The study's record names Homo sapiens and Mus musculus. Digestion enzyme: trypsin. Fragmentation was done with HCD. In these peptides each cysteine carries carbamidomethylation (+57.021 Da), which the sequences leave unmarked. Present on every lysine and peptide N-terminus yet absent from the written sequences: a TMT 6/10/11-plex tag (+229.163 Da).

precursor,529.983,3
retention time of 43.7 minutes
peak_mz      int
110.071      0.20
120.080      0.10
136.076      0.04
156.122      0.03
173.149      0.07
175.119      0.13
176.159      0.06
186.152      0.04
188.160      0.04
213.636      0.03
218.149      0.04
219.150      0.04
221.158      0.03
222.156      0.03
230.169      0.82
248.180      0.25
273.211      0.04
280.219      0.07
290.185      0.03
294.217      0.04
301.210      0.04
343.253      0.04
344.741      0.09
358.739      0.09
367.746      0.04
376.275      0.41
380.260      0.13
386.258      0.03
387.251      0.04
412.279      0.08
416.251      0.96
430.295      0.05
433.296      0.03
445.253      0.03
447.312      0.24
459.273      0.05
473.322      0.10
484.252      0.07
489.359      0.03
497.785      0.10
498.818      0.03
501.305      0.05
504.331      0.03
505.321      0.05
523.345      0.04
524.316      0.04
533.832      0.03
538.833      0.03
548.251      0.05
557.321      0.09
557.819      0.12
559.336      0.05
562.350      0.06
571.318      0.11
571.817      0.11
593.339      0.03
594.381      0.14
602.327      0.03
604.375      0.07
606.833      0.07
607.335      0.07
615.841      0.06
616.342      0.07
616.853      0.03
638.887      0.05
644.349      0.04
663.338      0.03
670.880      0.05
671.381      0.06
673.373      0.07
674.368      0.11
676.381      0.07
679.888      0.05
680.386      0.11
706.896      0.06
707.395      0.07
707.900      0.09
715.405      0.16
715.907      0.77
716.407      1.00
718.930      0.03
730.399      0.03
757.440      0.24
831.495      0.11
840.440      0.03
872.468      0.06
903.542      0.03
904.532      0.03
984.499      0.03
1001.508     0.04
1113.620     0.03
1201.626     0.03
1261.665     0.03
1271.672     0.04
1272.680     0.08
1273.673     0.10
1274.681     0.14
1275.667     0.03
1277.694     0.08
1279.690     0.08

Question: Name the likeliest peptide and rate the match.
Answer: KEDYFAK - 99%

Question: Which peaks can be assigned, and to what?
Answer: 376.275 y1+, 447.312 y2+, 594.381 y3+, 757.440 y4+, 872.468 y5+, 1001.508 y6+, 294.217 b1++, 358.739 b2++, 831.495 b3+, 416.251 b3++, 497.785 b4++, 571.318 b5++, 606.833 b6++, 120.080 imm(F), 136.076 imm(Y), 230.169 tag ion, 571.817 b5++ isotope, 607.335 b6++ isotope

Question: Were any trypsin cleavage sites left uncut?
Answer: Uncut after K1; total 1.